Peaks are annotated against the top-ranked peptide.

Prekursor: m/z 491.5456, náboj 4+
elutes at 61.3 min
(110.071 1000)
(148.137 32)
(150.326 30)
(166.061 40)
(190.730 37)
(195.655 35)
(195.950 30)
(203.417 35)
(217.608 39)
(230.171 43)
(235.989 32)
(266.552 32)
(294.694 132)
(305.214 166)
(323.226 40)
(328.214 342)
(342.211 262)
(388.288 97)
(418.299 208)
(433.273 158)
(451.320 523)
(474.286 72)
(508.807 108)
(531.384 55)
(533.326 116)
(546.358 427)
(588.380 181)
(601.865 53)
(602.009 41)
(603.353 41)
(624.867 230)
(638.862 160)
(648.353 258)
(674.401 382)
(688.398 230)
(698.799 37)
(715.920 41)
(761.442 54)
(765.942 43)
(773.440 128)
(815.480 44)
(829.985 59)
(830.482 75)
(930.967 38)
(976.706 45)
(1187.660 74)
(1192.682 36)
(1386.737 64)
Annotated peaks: {"451.320": "y1+ +K(+304.21)", "588.380": "y2+ +H", "294.694": "y2++", "474.286": "y5++ +PYV", "601.865": "y7++ +VR", "715.920": "y9++ +DL", "773.440": "y10++ +D", "418.299": "b1+ +(+304.21)-L", "533.326": "b2+ +D", "648.353": "b3+ +D", "761.442": "b4+ +L", "508.807": "b6++ +VR", "638.862": "b8++ +PY", "688.398": "b9++ +V", "110.071": "imm. H", "305.214": "cleaved tag"}
Candidates:
1. (+304.21)-LDDLVRPYVHK(+304.21), high
Theoretical neutral mass: 1962.1548 Da | Bond coverage: 8 of 10 | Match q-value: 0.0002 | Neutral mass: 1962.153 Da | Residues the ladder does not order: V5-R6, P7-Y8

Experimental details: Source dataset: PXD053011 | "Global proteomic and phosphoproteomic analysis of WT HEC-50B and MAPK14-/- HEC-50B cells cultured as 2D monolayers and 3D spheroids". The sample originates from Homo sapiens. Conditions of this sample: strain: HEC-50B; material: cells; time: 12 days culture; extract: phosphopeptides (Fe-NTA enrichment); mixed conditions: wild type and MAPK14 knockout, 2D monolayer and 3D spheroid; fraction: 4. Digestion: trypsin. Acquired on Orbitrap Exploris 480 with HCD.